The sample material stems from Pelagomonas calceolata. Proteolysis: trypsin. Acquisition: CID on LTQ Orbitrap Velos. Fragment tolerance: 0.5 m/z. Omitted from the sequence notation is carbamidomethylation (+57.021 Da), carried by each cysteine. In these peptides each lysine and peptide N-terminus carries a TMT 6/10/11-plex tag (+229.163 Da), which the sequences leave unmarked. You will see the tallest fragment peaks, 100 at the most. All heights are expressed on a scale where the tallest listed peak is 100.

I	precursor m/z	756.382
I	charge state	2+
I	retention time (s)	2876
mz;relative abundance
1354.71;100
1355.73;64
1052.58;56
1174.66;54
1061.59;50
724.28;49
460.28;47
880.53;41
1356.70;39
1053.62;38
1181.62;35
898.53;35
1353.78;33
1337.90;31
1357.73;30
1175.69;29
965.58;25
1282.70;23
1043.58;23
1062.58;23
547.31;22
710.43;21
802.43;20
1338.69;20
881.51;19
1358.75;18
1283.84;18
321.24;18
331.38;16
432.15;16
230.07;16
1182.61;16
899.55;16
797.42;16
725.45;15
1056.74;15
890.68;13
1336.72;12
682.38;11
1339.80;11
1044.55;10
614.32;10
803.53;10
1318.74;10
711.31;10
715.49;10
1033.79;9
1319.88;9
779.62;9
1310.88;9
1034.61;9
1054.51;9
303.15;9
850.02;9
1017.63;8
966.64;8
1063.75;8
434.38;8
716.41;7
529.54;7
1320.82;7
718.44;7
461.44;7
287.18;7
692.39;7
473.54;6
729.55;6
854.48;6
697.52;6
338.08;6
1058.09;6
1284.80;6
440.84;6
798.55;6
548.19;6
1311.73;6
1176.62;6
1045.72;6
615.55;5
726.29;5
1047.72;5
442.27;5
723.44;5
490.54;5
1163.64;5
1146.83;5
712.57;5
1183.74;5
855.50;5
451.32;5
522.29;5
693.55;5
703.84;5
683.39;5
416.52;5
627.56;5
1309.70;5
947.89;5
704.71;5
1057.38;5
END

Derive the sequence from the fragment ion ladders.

For the precursor at m/z 756.382 in charge state 2+, the neutral mass is 1510.749 Da.

Start at 19.018 (water plus a proton) and follow the y series from the C-terminus:
y? 451.32: +432.30 = a gap of unknown composition
y? 614.32: +163.00 = Y
y? 715.49: +101.17 = T
y? 802.43: +86.94 = S
y? 965.58: +163.15 = Y
y? 1052.58: +87.00 = S
y? 1181.62: +129.04 = E
From: last y ion; to: whole peptide (MH+); difference: 330.14 = T with the terminal +229.16

b series, read from the N-terminus, starting from a proton (1.007):
b1 331.38: +330.37 = T with the terminal +229.16
b2 460.28: +128.90 = E
b3 547.31: +87.03 = S
b4 710.43: +163.12 = Y
b5 797.42: +86.99 = S
b6 898.53: +101.11 = T
b7 1061.59: +163.06 = Y
b8 1174.66: +113.07 = L/I
Final b -> MH+ less water: 319.09 = a gap that may be R + Y (this step gives no order)

Sequence with mass gaps: TESYSTYL<319.09>. L = Leu or Ile.

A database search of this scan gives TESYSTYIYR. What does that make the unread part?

YR accounts for the 319.09 gap (calc. 319.164).
Calculated mass 1510.751 Da; observed 1510.749 Da.

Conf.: very high, 99%
Assigned peaks: 303.15 a1 | 321.24 y2-NH3 | 331.38 b1 | 434.38 y3-NH3 | 442.27 b2-H2O | 451.32 y3 | 460.28 b2 | 461.44 b2 13C | 547.31 b3 | 548.19 b3 13C | 614.32 y4 | 682.38 a4 | 692.39 b4-H2O | 697.52 y5-H2O | 710.43 b4 | 711.31 b4 13C | 715.49 y5 | 797.42 b5 | 798.55 b5 13C | 802.43 y6 | 803.53 y6 13C | 880.53 b6-H2O | 881.51 b6-H2O 13C | 898.53 b6 | 899.55 b6 13C | 965.58 y7 | 966.64 y7 13C | 1043.58 b7-H2O | 1044.55 b7-H2O 13C | 1052.58 y8 | 1053.62 y8 13C | 1061.59 b7 | 1062.58 b7 13C | 1163.64 y9-H2O | 1174.66 b8 | 1175.69 b8 13C | 1181.62 y9 | 1182.61 y9 13C | 1309.70 a9